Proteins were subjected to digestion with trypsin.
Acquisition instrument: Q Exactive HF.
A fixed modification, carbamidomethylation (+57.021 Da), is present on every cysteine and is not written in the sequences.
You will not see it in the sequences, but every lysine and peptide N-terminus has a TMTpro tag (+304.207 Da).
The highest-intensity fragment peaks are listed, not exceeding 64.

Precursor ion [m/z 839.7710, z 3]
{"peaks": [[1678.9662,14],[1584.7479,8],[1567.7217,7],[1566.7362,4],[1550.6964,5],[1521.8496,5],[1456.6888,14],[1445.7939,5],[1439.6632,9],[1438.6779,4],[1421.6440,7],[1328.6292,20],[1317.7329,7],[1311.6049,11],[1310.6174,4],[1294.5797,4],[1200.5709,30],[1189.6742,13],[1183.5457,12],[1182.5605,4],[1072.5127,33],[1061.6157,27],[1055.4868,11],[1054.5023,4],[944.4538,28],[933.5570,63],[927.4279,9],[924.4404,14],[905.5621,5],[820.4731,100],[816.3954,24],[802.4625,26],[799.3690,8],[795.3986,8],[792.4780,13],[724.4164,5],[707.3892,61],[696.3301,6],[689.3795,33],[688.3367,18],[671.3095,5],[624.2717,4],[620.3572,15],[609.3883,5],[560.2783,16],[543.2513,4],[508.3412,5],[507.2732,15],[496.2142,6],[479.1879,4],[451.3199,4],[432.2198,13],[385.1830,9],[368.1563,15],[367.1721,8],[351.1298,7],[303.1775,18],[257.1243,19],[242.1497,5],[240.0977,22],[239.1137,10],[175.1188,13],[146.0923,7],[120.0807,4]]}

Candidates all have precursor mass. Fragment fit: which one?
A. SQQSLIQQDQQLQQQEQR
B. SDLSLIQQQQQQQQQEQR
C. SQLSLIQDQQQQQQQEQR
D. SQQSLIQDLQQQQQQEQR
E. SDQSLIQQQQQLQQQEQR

B; SDLSLIQQQQQQQQQEQR. b and y ions matched in the spectrum: 6 for A, 21 for B, 13 for C, 11 for D and 7 for E.

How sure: near certain
Marked peaks: 820.4731 -> b5, 933.5570 -> b6, 707.3892 -> b4, 1072.5127 -> y8, 689.3795 -> b4-H2O, 1200.5709 -> y9, 944.4538 -> y7, 1061.6157 -> b7, 802.4625 -> b5-H2O, 816.3954 -> y6, 1328.6292 -> y10, 257.1243 -> int(QQ), 303.1775 -> y2, 688.3367 -> y5, 560.2783 -> y4, 620.3572 -> b3, 507.2732 -> b2, 1456.6888 -> y11, 432.2198 -> y3, 175.1188 -> y1, 792.4780 -> a5, 1189.6742 -> b8, 1183.5457 -> y9-NH3, 1055.4868 -> y8-NH3, 1311.6049 -> y10-NH3, 385.1830 -> int(QQQ), 927.4279 -> y7-NH3, 1439.6632 -> y11-NH3, 1584.7479 -> y12, 799.3690 -> y6-NH3, 1317.7329 -> b9, 1567.7217 -> y12-NH3, 671.3095 -> y5-NH3, 905.5621 -> a6, 242.1497 -> int(IQ), 1445.7939 -> b10, 1182.5605 -> y9-H2O, 1566.7362 -> y12-H2O, 1054.5023 -> y8-H2O, 1438.6779 -> y11-H2O, 543.2513 -> y4-NH3, 1310.6174 -> y10-H2O
Probably co-isolated: SCSGVEFSTSGSSNTDTGK/3 at m/z 839.41, with 451.3199 -> y1, 508.3412 -> y2, 609.3883 -> y3, 696.3301 -> b4, 724.4164 -> y4, 795.3986 -> b5, 924.4404 -> b6